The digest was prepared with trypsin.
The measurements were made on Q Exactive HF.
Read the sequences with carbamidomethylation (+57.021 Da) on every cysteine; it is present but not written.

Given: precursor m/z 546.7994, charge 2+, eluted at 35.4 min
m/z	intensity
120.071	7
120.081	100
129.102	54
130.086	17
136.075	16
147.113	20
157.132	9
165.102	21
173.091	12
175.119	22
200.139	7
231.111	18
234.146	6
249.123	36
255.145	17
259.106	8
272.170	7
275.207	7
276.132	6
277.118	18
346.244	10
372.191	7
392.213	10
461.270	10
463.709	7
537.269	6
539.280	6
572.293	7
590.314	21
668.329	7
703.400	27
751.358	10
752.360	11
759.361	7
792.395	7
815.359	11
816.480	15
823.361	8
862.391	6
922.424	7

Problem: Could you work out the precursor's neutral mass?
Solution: Multiplying (m/z − 1.00728) by 2 gives a neutral mass of 1091.584 Da.

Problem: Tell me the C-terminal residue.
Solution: The residue is lysine (K).

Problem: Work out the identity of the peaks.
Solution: 147.113 is y1+ +K; 275.207 is y2+ +K; 346.244 is y3+ +A; 461.270 is y4+ +D; 590.314 is y5+ +E; 703.400 is y6+ +L; 816.480 is y7+ +L; 277.118 is b2+ +EF; 129.102 is y1-H2O+; 130.086 is y1-NH3+; 259.106 is b2-H2O+; 372.191 is b3-H2O+; 249.123 is a2+; 200.139 is int. AK; 120.081 is imm. F

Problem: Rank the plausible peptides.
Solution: EFLLEDAKK
How sure: confident
Further peaks fit a co-eluting peptide: FQM[Oxidation]EFTGSK (2+, m/z 545.75): 234.146 is y2+; 276.132 is b2+; 392.213 is y4+; 539.280 is y5+; 668.329 is y6+; 815.359 is y7+